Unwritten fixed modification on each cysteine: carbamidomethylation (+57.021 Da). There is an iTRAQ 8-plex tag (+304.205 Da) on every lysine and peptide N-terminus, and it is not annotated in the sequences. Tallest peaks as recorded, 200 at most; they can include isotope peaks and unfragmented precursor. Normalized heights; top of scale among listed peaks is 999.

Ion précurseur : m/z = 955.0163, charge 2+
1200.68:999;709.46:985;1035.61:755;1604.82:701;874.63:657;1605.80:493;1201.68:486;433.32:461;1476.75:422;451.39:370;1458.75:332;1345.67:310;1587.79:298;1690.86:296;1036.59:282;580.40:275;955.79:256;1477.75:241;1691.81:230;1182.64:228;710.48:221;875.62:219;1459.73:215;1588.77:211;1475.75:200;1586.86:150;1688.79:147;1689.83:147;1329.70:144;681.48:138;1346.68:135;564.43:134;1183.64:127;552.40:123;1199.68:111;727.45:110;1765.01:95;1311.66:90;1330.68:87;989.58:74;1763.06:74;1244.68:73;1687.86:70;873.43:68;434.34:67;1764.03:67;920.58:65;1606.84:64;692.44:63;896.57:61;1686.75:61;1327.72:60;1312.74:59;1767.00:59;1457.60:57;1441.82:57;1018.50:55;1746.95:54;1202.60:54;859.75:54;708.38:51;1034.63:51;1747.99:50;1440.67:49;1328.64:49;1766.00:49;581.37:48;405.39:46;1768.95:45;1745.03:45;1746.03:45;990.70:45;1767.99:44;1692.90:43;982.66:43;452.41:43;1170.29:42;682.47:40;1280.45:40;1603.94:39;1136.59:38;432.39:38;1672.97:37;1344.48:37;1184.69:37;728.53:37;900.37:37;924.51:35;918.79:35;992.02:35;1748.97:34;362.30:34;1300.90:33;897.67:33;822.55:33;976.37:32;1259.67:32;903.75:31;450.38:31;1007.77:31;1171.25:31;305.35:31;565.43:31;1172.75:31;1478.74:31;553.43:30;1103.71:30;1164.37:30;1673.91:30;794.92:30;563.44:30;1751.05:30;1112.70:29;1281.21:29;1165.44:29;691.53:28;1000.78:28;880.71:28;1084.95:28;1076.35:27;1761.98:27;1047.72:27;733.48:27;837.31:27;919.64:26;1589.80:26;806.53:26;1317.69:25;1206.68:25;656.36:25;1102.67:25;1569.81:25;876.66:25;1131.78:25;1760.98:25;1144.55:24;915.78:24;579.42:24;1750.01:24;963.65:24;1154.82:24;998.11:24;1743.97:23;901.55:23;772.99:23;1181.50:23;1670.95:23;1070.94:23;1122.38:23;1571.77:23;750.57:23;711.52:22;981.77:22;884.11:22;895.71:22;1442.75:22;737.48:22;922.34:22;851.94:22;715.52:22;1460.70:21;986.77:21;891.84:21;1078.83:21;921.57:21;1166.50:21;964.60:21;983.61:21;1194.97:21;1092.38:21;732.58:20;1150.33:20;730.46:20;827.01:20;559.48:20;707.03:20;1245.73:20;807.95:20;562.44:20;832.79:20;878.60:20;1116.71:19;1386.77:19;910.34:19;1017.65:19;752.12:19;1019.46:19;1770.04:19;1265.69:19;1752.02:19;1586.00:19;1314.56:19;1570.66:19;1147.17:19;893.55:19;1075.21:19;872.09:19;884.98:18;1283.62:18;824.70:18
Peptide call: QFEPNDFYLK [high, 99%]
Theoretical neutral mass: 1908.0243 Da
Precursor error: -3.3 ppm
Matched intensity: 52%
Bonds covered: 9 of 9
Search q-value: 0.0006
From protein: Activity-dependent neuroprotector homeobox protein (Adnp, Q9JKL8)
Location: 40-49
Neutral mass: 1908.018 Da
Stretches of unproven order: none
Annotation: a1 = 405.39 | b1 = 433.32 | y1 = 451.39 | y1 iso1 = 452.41 | a2 = 552.40 | b2-NH3 = 563.44 | y2 = 564.43 | y2 iso1 = 565.43 | b2 = 580.40 | b2 iso1 = 581.37 | a3 = 681.48 | b3-NH3 = 692.44 | b3 = 709.46 | y3 = 727.45 | y3 iso1 = 728.53 | b4 = 806.53 | y4 = 874.63 | y4 iso1 = 875.62 | b5 = 920.58 | b5 iso1 = 921.57 | y5 = 989.58 | y5 iso1 = 990.70 | b6-NH3 = 1018.50 | b6-NH3 iso1 = 1019.46 | b6 = 1035.61 | b6 iso1 = 1036.59 | y6 = 1103.71 | b7 = 1182.64 | y7 = 1200.68 | y7 iso1 = 1201.68 | y8-H2O = 1311.66 | b8-H2O = 1327.72 | y8 = 1329.70 | y8 iso1 = 1330.68 | b8 = 1345.67 | b8 iso1 = 1346.68 | b9-NH3 = 1441.82 | b9-NH3 iso1 = 1442.75 | b9 = 1458.75 | b9 iso1 = 1459.73 | y9 = 1476.75 | y9 iso1 = 1477.75

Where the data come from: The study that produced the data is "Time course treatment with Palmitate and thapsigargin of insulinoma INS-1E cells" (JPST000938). The sample under study is from Rattus rattus. Experimental condition: material: INS-1E insulinoma cells; strain: INS-1E. Cleaved with trypsin. Instrument: LTQ Orbitrap Velos; fragmentation: CID. Fragment m/z values are accurate only to about 0.5.